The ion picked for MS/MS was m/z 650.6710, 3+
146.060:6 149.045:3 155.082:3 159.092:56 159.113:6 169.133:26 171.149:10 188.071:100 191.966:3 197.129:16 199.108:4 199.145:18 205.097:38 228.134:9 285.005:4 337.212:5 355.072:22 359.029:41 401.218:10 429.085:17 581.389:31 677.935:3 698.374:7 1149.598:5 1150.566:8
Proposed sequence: VVTGGVKEYTDWLTPVW, highly likely, 90%
Chemical formula: C93H136N20O26
Calculated monoisotopic mass: 1948.9935 Da
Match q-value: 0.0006
Protein match: Branched-chain-amino-acid aminotransferase (ilvE1, A0A060HE93)
Protein's organism: Nitrososphaera viennensis
Neutral mass: 1948.991 Da
Peak annotations:
159.09  immonium W
171.15  a2
199.15  b2
205.10  y1
401.22  y3
1149.60  b11

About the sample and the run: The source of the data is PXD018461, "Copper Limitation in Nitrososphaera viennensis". Sample: Nitrososphaera viennensis EN76. The sample: strain: EN76; material: cells; treatment: copper limitation (TETA chelator); time: 13 days; extract: TRIzol protein extract. The digest was prepared with trypsin. MS instrument: Q Exactive Plus. Charge deconvolution was applied to those fragments whose charge was readable.